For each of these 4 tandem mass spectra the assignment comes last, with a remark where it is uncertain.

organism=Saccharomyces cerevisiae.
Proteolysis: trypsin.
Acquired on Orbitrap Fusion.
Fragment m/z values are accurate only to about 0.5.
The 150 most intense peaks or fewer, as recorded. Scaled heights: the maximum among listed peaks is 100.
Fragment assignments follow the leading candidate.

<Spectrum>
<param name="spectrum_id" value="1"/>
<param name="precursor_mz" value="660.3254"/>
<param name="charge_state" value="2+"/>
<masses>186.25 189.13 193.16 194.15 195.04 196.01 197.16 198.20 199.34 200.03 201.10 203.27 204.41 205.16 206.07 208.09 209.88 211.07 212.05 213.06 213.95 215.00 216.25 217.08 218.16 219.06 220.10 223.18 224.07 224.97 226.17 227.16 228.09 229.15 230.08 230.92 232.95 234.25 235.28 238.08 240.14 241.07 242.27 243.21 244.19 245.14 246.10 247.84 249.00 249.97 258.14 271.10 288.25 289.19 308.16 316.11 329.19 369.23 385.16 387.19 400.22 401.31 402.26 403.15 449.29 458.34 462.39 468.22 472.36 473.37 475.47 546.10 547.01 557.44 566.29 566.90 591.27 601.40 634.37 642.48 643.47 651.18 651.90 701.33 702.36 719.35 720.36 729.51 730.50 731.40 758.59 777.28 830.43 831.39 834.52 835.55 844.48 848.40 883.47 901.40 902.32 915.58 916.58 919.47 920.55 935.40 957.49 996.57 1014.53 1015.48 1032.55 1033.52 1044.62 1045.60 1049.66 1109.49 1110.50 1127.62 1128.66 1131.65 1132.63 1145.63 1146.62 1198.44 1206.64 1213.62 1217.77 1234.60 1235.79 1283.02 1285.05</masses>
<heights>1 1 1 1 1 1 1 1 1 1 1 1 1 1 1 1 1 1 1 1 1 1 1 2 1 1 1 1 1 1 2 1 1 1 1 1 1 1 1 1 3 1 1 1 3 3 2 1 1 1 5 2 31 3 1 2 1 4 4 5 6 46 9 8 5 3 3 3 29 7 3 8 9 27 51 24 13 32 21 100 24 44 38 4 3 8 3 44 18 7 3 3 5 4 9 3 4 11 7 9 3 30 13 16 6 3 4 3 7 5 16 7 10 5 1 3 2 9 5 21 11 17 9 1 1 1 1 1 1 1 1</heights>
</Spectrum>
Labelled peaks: y9 2+ (566.29) | y3 (401.31) | y6 (729.51) | prec-H2O 2+ (651.18) | y5 (601.40) | y2 (288.25) | y7 (915.58) | y4 (472.36) | y9-H2O 2+ (557.44) | y9 (1131.65) | y6 M+1 (730.50) | b10 (1145.63) | b8 (919.47) | b9 (1032.55) | y7 M+1 (916.58) | b5 (591.27) | y9 M+1 (1132.63) | b7 (848.40) | y8 (1044.62) | b10 M+1 (1146.62) | b10-H2O (1127.62) | b8-H2O (901.40) | y3 M+1 (402.26) | b6 (719.35) | b9 M+1 (1033.52) | b9-H2O (1014.53) | y4 M+1 (473.37) | b8 M+1 (920.55) | b4-H2O (387.19) | b3-H2O (258.14) | b7-H2O (830.43) | y8 M+1 (1045.60) | b6-H2O (701.33) | b6 M+1 (720.36) | y7 2+ (458.34)
Interpretation: STSEE[Carbamidomethyl]QEALLR (prob. 0.75); or other (prob. 0.25)

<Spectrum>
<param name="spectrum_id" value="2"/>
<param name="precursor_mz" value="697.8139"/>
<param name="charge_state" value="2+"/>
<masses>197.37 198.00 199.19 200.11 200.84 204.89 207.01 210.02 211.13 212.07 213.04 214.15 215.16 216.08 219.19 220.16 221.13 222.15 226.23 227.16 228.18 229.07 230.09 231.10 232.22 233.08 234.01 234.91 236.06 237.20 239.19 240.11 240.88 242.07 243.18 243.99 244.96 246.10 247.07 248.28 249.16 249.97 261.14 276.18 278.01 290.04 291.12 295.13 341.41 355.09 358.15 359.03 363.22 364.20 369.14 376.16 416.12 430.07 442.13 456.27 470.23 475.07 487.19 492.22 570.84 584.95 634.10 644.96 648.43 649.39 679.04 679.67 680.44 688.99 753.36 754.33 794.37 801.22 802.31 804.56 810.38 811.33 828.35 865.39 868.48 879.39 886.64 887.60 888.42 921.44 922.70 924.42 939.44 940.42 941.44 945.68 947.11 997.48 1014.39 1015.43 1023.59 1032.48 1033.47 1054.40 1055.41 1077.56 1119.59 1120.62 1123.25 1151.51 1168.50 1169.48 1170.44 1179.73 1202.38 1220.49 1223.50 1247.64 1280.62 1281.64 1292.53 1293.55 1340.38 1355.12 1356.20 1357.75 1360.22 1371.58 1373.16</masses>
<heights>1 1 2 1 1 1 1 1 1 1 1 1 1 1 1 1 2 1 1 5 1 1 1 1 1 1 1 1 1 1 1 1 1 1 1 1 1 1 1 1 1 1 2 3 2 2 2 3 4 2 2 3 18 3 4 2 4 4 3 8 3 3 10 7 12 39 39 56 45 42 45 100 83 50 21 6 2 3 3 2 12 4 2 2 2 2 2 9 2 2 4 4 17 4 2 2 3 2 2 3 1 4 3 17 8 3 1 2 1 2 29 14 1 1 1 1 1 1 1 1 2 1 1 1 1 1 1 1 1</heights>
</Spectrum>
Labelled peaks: prec-H2O 2+ (688.99) | y9 2+ (584.95) | y9 (1168.50) | y6 (753.36) | y3 (363.22) | y8 (1054.40) | y7 (939.44) | y9 M+1 (1169.48) | b4 (456.27) | y8 M+1 (1055.41) | y4 (492.22) | y6 M+1 (754.33) | b2 (227.16) | b8 (1032.48) | y7 M+1 (940.42) | y2 (276.18) | b6 (802.31) | y3 M+1 (364.20) | y7 2+ (470.23) | b8-NH3 (1015.43) | b8 M+1 (1033.47) | y9-NH3 (1151.51) | a2 (199.19) | y7-H2O (921.44)
Interpretation: LLNDE[Carbamidomethyl]C[Carbamidomethyl]TESTR (prob. 0.75); or other (prob. 0.25)

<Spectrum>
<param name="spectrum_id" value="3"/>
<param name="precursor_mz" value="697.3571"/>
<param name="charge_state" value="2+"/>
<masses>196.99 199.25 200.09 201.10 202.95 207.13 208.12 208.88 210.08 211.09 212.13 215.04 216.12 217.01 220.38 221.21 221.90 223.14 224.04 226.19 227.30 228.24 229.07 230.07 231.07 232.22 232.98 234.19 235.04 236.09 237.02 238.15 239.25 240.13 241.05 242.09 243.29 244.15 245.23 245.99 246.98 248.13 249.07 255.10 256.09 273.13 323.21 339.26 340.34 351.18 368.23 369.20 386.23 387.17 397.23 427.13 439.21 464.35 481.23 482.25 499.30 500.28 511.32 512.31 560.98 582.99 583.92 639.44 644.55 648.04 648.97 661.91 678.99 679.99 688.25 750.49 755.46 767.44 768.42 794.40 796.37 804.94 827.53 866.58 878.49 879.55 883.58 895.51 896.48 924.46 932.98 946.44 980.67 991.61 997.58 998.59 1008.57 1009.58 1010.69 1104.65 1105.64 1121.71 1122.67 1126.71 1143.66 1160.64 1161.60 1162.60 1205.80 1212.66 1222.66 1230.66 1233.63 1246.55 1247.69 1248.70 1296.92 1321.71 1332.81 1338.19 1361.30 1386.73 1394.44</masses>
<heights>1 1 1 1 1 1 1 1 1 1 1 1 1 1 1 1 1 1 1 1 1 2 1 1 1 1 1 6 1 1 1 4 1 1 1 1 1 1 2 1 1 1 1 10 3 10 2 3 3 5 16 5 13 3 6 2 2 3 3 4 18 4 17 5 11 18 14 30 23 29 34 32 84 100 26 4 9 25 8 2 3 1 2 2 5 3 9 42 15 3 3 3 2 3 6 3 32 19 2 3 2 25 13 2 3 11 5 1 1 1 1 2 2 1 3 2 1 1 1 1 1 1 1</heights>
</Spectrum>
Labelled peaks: y7 (895.51) | y8 (1008.57) | y5 (639.44) | prec-H2O 2+ (688.25) | y9 (1121.71) | y6 (767.44) | y8 M+1 (1009.58) | b4 (499.30) | y4 (511.32) | b3-H2O (368.23) | y7 M+1 (896.48) | b3 (386.23) | y9 M+1 (1122.67) | b9 (1160.64) | b2 (273.13) | b2-H2O (255.10) | b7 (883.58) | b6 (755.46) | y6 M+1 (768.42) | y3 (397.23) | y2 (234.19) | b8 (997.58) | y4 M+1 (512.31) | b9 M+1 (1161.60) | y7-NH3 (878.49) | b4 M+1 (500.28) | y6-NH3 (750.49) | b4-NH3 (482.25) | b4-H2O (481.23) | y8-NH3 (991.61) | b10 (1247.69) | b3 M+1 (387.17) | b8 M+1 (998.59) | y9-NH3 (1104.65) | y7-NH3 M+1 (879.55) | b9-NH3 (1143.66) | b7-NH3 (866.58) | b10 M+1 (1248.70) | y9-NH3 M+1 (1105.64)
Interpretation: [Carbamidomethyl]-NTLLQQQNYSK (prob. 0.55); or other (prob. 0.45)

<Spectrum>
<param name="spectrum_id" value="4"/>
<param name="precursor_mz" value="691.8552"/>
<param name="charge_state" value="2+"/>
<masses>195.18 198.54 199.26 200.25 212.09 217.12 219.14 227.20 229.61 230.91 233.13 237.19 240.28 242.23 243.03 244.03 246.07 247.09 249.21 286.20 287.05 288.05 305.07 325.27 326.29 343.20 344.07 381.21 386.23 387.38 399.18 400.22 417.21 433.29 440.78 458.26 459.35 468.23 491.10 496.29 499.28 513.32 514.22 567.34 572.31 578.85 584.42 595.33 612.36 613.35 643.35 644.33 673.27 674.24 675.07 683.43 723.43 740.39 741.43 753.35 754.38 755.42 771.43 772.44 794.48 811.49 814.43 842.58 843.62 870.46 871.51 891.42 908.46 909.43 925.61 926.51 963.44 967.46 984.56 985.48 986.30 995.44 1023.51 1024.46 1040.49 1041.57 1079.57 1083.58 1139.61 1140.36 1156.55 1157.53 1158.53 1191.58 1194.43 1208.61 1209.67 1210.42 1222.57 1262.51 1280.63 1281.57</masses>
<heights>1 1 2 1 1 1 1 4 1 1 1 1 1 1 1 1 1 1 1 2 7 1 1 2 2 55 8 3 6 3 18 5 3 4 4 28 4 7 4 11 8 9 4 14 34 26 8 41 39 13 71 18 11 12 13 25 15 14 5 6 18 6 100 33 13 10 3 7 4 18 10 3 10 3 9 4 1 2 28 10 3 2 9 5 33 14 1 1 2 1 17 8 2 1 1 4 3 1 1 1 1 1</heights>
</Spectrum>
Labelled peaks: y7 (771.43) | y6 (643.35) | y3 (343.20) | b5-NH3 (595.33) | b5 (612.36) | y5 (572.31) | b9 (1040.49) | y7 M+1 (772.44) | y4 (458.26) | y9 (984.56) | y10 2+ (578.85) | b3 (399.18) | y6 M+1 (644.33) | y8 (870.46) | y7-NH3 (754.38) | y10 (1156.55) | b6-NH3 (723.43) | b9 M+1 (1041.57) | b6 (740.39) | b5 M+1 (613.35) | b7-NH3 (794.48) | b4-NH3 (496.29) | y8 M+1 (871.51) | b8-NH3 (908.46) | b7 (811.49) | y9 M+1 (985.48) | b9-NH3 (1023.51) | b8 (925.61) | b4 (513.32) | y10 M+1 (1157.53) | a5 (584.42) | y7 2+ (386.23) | y7-NH3 M+1 (755.42) | y7-H2O (753.35) | b6 M+1 (741.43) | b3 M+1 (400.22) | b9-NH3 M+1 (1024.46) | y4 M+1 (459.35) | b11 (1208.61) | b4 M+1 (514.22) | b8 M+1 (926.51) | b2 (227.20) | b8-NH3 M+1 (909.43) | b11 M+1 (1209.67) | b3-H2O (381.21) | y10-NH3 (1139.61) | a2 (199.26) | y3-H2O (325.27)
Interpretation: LLD[Carbamidomethyl]NVQANDPAR (prob. 0.90)